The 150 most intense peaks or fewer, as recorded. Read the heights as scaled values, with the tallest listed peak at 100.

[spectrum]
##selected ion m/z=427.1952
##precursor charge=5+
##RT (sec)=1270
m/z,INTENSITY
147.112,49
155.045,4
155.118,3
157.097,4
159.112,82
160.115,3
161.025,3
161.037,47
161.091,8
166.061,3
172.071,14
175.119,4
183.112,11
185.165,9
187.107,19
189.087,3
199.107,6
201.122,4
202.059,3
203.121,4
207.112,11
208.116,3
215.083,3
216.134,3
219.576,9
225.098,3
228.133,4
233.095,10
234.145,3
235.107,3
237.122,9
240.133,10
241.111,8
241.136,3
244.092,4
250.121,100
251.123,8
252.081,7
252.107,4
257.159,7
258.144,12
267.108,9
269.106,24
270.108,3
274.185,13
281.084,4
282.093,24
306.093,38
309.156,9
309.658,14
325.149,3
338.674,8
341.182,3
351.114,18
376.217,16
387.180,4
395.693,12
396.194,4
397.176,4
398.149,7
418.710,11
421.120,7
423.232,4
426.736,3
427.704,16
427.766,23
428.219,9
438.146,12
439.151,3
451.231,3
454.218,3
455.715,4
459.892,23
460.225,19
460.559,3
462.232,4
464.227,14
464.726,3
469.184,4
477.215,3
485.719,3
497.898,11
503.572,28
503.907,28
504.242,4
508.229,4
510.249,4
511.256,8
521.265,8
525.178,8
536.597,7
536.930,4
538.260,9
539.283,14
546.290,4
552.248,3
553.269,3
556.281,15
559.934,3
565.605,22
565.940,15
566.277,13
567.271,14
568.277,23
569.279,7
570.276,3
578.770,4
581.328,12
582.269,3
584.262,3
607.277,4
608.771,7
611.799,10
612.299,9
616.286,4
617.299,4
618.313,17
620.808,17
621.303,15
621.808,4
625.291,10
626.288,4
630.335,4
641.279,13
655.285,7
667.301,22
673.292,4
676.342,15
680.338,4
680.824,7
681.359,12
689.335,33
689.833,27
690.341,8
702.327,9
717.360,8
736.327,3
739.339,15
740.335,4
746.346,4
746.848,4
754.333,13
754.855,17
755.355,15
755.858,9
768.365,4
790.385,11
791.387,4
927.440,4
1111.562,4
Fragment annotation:
147.112,y1
376.217,y3
539.283,y4
676.342,y5
338.674,y5++
790.385,y6
395.693,y6++
927.440,y7
464.227,y7++
1111.562,y9
556.281,y9++
620.808,y10++
689.335,y11++
459.892,y11+++
754.855,y12++
503.572,y12+++
536.597,y13+++
565.605,y14+++
438.146,b3
525.178,b4
257.159,y2-H2O
258.144,y2-NH3
521.265,y4-H2O
387.180,y6-NH3++
455.715,y7-NH3++
611.799,y10-H2O++
680.338,y11-H2O++
680.824,y11-NH3++
746.346,y12-NH3++
250.121,a2
398.149,MHE internal
451.231,HEAL internal
469.184,MHEA internal
251.123,a2 13C
396.194,y6++ 13C
439.151,b3 13C
460.225,y11+++ 13C
460.559,y11+++ 13C2
464.726,y7++ 13C
503.907,y12+++ 13C
504.242,y12+++ 13C2
536.930,y13+++ 13C
565.940,y14+++ 13C
566.277,y14+++ 13C2
612.299,y10-H2O++ 13C
689.833,y11++ 13C
690.341,y11++ 13C2
746.848,y12-NH3++ 13C
755.355,y12++ 13C
755.858,y12++ 13C2
791.387,y6 13C
Proposed sequence: [+43.0058]-FSC[+57.0215]SVMHEALHNHYTQK
P(correct): 99%
Molecular formula: C91H134N28O28S2
Backbone bonds with an ion: 12 of 16
Residues whose order the peaks leave open: F1-C3, A9-L10, T15-Q16

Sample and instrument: The sample was sourced from Homo sapiens. Recorded for this sample: material: serum antibodies; clinical group: pemphigus; extract: desmoglein affinity-purified (bound) fraction; method: LC-MS/MS, Q Exactive Plus. Fragmentation mode: HCD.